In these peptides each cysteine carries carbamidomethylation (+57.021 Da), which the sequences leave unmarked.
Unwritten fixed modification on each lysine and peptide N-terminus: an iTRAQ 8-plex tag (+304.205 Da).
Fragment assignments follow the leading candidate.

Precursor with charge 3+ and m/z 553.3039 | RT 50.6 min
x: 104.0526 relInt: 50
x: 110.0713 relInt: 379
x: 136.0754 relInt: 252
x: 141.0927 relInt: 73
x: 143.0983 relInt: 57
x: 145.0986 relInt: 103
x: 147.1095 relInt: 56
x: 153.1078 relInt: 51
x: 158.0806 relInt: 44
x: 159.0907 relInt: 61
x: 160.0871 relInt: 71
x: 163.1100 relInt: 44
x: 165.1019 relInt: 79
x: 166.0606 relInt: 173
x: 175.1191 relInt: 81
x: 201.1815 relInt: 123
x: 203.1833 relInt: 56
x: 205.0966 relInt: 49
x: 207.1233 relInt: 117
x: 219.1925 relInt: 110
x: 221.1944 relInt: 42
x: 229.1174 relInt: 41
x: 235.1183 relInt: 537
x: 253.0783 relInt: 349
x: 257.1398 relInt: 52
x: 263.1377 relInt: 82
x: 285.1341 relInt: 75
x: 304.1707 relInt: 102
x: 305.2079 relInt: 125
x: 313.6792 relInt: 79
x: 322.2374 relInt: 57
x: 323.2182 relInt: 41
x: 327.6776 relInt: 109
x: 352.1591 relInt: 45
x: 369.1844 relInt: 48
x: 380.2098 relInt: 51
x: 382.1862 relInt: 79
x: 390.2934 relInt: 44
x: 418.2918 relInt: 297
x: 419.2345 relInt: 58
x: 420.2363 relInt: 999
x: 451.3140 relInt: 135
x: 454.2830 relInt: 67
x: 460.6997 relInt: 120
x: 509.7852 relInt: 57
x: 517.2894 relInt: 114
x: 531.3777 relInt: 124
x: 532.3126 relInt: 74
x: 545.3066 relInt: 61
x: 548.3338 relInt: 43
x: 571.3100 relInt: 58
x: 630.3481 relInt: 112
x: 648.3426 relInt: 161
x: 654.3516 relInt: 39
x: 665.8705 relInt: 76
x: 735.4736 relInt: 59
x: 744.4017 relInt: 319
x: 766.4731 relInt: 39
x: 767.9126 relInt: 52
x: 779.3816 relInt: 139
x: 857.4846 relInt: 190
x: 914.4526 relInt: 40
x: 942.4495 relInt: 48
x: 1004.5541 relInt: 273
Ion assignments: 263.14 y_2, 744.40 y_6, 857.48 y_7, 1004.55 y_8, 571.31 y_9(2+), 420.24 b_1, 517.29 b_2, 654.35 b_3, 327.68 b_3(2+), 369.18 internal PDR, 382.19 internal PHF, 110.07 immonium H
Proposed sequence: DPHFLPDRLPF - secure
PTMs: only the fixed ones | Theoretical neutral mass: 1656.8931 Da | Bonds covered: 6 of 10 | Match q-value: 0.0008 | Source protein: Afadin (C7M84_024150, A0A3R7QLI1) | Residues: 75-85 | Taxon: Penaeus vannamei | Precursor neutral mass: 1656.890 Da | Peptide ends: one end was not made by the enzyme | Residues whose order the peaks leave open: P6-L9, P10-F11

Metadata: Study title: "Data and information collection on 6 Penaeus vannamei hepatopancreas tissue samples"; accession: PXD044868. The origin of the sample is Penaeus vannamei. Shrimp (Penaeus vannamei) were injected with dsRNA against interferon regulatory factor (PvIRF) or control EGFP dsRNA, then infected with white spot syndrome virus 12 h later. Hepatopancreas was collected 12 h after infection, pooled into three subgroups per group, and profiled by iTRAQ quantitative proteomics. Sample conditions: material: hepatopancreas; treatment: white spot syndrome virus infection; time: 12 h post infection. The sample was digested using trypsin. Acquisition was done on Q Exactive HF.